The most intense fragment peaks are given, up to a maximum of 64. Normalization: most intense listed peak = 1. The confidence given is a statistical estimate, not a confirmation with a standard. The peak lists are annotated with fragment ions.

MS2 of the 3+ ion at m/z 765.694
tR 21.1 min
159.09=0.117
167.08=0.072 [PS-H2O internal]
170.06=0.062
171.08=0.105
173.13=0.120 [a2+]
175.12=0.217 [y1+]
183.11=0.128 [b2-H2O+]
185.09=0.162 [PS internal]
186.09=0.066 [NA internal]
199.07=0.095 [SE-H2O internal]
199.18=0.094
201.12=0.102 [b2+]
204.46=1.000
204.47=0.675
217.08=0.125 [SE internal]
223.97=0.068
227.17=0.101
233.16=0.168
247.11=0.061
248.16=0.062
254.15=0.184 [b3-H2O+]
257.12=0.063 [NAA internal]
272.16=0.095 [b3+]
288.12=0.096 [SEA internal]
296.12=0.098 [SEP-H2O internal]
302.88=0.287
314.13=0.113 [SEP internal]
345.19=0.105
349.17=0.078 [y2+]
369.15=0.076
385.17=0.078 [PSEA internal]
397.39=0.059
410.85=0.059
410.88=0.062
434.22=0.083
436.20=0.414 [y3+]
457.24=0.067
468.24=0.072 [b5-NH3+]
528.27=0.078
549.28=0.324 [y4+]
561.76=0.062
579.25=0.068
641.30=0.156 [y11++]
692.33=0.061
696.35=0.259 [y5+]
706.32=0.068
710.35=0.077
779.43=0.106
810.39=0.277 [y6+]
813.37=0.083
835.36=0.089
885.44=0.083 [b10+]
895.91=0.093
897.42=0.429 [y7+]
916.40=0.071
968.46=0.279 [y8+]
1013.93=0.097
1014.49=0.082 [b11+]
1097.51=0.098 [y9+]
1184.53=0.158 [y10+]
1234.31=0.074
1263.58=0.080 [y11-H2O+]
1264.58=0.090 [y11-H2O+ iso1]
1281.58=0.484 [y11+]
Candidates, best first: {"VTAVNAAGNSEPSEASNFISC(+71.04)R": 0.90}
Chemical formula: C94H151N29O36S; Intensity explained: 54%; Protein: Titin (Ttn, A2ASS6); Position in protein: 31104-31125; Observed mass: 2294.060 Da; Residues whose order the peaks leave open: V1-T2, V4-S10

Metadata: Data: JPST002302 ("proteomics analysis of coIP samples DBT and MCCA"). The material is from Mus musculus. Heart lysates in RIPA buffer immunoprecipitated with anti-DBT, anti-MCCA or IgG on protein G beads; tryptic peptides analysed label-free by nanoLC C18 on Q Exactive HF, positive ESI, data-dependent acquisition. Sample conditions: genotype: wild type; treatment: IgG control pull-down. The peptides come from proteins digested with trypsin. Dissociation method: HCD.